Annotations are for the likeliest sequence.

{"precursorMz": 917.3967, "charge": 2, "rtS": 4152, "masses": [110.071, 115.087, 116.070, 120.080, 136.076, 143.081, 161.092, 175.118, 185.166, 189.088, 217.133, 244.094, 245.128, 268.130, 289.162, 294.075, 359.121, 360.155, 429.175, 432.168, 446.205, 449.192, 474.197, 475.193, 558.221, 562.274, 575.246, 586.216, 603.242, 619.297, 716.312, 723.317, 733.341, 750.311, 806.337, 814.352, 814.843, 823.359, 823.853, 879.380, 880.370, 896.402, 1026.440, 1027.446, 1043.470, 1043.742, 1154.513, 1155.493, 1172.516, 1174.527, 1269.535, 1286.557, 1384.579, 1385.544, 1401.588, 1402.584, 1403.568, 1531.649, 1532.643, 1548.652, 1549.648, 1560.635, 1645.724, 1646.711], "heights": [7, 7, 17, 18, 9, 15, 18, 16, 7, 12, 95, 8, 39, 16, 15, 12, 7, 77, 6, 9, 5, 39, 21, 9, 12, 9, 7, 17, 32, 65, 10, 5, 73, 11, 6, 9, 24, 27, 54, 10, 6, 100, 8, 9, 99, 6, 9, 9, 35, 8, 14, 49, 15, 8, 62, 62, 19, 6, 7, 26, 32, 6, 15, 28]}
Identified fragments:
- y1 +R, 175.118
- y2 +N, 289.162
- y3 +C(+57.02), 449.192
- y4 +L, 562.274
- y5 +G, 619.297
- y6 +N, 733.341
- y7 +Y, 896.402
- y8 +F, 1043.470
- y9 +E, 1172.516
- y10 +N, 1286.557
- y11 +D, 1401.588
- y12 +F, 1548.652
- y13 +P, 1645.724
- y13²⁺, 823.359
- b2 +ST, 189.088
- y3-NH3, 432.168
- y6-NH3, 716.312
- y7-NH3, 879.380
- y8-NH3, 1026.440
- y9-H2O, 1154.513
- y9-NH3, 1155.493
- y10-NH3, 1269.535
- y13-H2O²⁺, 814.352
- y13-NH3²⁺, 814.843
- b3-H2O, 268.130
- a2, 161.092
- PF-CO internal, 217.133
- NE internal, 244.094
- PF internal, 245.128
- DNE internal, 359.121
- PFD internal, 360.155
- PFDN internal, 474.197
- PFDNE internal, 603.242
- PFDNEF internal, 750.311
- imm F, 120.080
- imm Y, 136.076
- y8-NH3 isotope, 1027.446
- y11 isotope, 1402.584
- y12 isotope, 1549.648
Candidates:
* STPFDNEFYNGLC(+57.02)NR | almost certain, 99%
Modifications: carbamidomethylation on C13 | Chemical formula: C79H112N22O27S | Precursor error: +0.0 ppm | Share of listed intensity explained: 80% | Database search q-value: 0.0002 | Specificity: one end was not made by the enzyme

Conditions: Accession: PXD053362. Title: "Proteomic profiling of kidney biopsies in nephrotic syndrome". Species: Homo sapiens. Conditions of this sample: material: laser-microdissected kidney biopsy tissue (FFPE); clinical group: idiopathic nephrotic syndrome. Digestion protease: trypsin. Spectra were recorded on Orbitrap Exploris 480 using HCD fragmentation.